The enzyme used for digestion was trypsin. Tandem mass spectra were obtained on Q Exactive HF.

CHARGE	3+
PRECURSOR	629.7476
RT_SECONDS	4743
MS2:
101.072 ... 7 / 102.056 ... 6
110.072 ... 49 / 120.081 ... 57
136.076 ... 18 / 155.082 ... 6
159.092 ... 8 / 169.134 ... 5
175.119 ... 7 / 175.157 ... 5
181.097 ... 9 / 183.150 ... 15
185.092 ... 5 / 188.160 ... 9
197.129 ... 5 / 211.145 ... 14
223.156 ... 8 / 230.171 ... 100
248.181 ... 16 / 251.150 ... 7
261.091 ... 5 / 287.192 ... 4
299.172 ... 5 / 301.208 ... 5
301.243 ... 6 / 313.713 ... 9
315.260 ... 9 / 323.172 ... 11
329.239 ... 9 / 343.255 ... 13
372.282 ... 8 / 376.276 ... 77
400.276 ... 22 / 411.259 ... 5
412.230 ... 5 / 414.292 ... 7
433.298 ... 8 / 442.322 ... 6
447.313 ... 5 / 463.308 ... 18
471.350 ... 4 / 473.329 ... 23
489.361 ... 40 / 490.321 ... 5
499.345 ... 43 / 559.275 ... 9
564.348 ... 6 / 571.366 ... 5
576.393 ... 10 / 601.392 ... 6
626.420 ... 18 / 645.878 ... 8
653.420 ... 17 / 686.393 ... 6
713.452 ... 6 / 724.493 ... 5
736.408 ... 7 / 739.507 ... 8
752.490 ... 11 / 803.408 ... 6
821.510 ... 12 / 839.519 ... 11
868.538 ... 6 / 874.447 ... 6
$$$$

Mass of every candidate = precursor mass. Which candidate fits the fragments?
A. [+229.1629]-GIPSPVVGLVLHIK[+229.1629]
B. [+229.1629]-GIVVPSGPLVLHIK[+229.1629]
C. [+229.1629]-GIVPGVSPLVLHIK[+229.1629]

Best fit: C
For the b and y ions, the match counts are 7 for A, 9 for B and 11 for C.

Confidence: 99%
Identified fragments: 110.072 = imm(H) | 230.171 = whole tag | 287.192 = b1 | 313.713 = y3²⁺ | 372.282 = a2 | 376.276 = y1 | 400.276 = b2 | 471.350 = a3 | 489.361 = y2 | 499.345 = b3 | 626.420 = y3 | 653.420 = b5 | 724.493 = a6 | 739.507 = y4 | 752.490 = b6 | 821.510 = b7-H2O | 839.519 = b7